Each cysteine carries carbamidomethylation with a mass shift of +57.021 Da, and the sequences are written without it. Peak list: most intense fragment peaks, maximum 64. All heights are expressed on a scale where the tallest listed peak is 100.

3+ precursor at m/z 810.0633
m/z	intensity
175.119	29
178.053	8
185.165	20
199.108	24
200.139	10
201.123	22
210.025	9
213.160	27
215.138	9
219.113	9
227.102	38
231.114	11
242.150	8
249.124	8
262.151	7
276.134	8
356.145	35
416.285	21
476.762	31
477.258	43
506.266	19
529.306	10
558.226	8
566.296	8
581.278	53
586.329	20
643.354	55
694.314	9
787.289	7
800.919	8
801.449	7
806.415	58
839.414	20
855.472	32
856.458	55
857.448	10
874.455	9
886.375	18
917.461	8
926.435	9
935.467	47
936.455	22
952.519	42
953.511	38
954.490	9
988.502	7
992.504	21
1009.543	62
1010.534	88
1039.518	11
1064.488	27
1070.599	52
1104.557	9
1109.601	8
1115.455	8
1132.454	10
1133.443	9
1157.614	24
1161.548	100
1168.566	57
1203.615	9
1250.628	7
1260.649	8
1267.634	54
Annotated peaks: 1161.55 is y11+, 806.42 is y8+, 1168.57 is b10+, 643.35 is y7+, 1267.63 is b11+, 581.28 is y11++, 935.47 is y9+, 356.15 is internal-PEE, 175.12 is y1+, 1064.49 is y10+, 839.41 is b7+, 586.33 is y6+, 1039.52 is b9+, 529.31 is y5+, 926.44 is b8+, 917.46 is y9-H2O+, 262.15 is y2+, 1250.63 is b11-NH3+
Matches:
1) AIEM[+15.9949]QLHSLEVPEEYGGPGLSR | very strong
PTMs: oxidation on M4; Chemical formula: C105H166N28O36S; Mass error: -2.5 ppm; Intensity explained: 40%; Cleavages seen: 13 of 21; Precursor neutral mass: 2427.168 Da; Order not fixed by the main ion series: A1-H7, P18-L20
Looks chimeric with: QFQNGNDVNDWVGPPNNNGVIK, charge 3, m/z 809.39; its peaks: 276.13 is b2+, 416.29 is y4+, 855.47 is y8+, 952.52 is y9+, 1009.54 is y10+

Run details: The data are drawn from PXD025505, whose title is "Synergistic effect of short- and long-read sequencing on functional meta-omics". Proteins co-extracted from frozen feces (Qiagen AllPrep, APP buffer precipitation); 1 µg run into one SDS gel band, in-gel reduction, alkylation and trypsin digestion; nanoLC-MS/MS with a 120 min gradient on a Q Exactive HF, data-dependent top-10. Conditions of this sample: organism: human gut metagenome; material: feces; clinical group: healthy; extract: protein fraction from sequential DNA/RNA/protein extraction, in-gel tryptic digest. Protein cleavage by trypsin. Data acquired on Q Exactive HF.